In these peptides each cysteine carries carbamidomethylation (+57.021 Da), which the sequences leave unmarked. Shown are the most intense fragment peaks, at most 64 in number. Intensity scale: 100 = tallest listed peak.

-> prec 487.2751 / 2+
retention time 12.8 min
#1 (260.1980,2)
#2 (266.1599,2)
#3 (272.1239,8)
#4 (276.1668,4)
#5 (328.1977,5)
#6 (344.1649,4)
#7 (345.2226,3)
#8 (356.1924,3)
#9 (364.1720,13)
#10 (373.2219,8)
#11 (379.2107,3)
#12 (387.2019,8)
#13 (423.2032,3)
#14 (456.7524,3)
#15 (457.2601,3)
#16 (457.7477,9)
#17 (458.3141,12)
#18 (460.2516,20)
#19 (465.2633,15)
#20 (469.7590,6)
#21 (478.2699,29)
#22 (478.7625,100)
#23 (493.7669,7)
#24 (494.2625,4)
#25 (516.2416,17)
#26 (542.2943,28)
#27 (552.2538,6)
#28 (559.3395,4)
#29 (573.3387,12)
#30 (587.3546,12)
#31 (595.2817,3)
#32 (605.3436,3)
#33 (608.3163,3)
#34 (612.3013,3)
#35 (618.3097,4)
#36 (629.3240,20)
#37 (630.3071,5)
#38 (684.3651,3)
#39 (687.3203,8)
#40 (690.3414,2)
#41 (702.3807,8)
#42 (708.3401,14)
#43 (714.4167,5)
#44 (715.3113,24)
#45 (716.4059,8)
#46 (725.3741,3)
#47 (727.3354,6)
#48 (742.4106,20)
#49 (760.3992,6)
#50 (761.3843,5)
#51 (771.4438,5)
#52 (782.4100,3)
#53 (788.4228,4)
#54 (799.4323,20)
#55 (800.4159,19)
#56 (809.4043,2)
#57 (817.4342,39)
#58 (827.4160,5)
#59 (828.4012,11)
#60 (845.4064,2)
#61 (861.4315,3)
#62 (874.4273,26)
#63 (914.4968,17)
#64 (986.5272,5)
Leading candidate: RTEELLGR, 99%
PTMs: none
Molecular formula: C40H72N14O14
Precursor error: +0.4 ppm
From protein: Peptidase, U32 family (MXAN_5839, Q1D047)
Residues: 442-449
Organism: Myxococcus xanthus
Ion assignments: y3-NH3 = 328.1977, y3 = 345.2226, b3 = 387.2019, y4 = 458.3141, precursor-H2O²⁺ = 478.2699, precursor-NH3²⁺ = 478.7625, b4 = 516.2416, y5 = 587.3546, b5-NH3 = 612.3013, b5 = 629.3240, a6 = 714.4167, y6 = 716.4059, b6-NH3 = 725.3741, b6 = 742.4106, b7-NH3 = 782.4100, b7 = 799.4323, y7-NH3 = 800.4159, y7 = 817.4342

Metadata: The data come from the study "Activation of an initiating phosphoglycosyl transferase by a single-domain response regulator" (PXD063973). organism=Myxococcus xanthus DK 1622. Recorded for this sample: strain: DK1622 background; material: cells. The peptides come from proteins digested with trypsin. The peptide ions were fragmented by HCD; the mass spectrometer was Orbitrap Exploris 480.